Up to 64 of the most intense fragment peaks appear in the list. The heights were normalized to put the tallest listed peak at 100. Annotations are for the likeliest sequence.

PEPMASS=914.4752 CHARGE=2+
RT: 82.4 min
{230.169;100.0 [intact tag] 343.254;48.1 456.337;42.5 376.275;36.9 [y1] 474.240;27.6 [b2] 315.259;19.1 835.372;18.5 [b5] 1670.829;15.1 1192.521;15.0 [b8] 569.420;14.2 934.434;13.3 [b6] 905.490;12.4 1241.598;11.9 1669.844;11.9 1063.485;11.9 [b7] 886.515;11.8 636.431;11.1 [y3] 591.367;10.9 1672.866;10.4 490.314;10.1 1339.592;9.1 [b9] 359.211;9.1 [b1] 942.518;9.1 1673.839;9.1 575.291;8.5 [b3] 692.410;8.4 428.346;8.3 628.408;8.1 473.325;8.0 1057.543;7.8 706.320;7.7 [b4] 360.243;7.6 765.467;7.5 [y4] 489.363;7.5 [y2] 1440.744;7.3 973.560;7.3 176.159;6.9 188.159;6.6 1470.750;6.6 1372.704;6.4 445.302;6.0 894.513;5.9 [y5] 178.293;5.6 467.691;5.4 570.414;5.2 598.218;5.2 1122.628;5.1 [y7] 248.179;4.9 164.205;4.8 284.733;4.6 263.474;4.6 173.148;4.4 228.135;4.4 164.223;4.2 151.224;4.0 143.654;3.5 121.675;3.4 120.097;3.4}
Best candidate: (tmt)-EDTMEVEEFLK(tmt)
ID confidence: 0.99
Next best: n/a
Modified residues: a TMT 6/10/11-plex tag on the N-terminus and a TMT 6/10/11-plex tag on K11
Calculated mass: 1826.9378 Da
Cleavages seen: 10 of 10
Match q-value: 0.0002
Precursor neutral mass: 1826.936 Da

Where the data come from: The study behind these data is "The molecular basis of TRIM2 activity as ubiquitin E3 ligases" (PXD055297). Species listed for the study: Homo sapiens and Mus musculus. Cleavage enzyme: trypsin. Frag. method: HCD.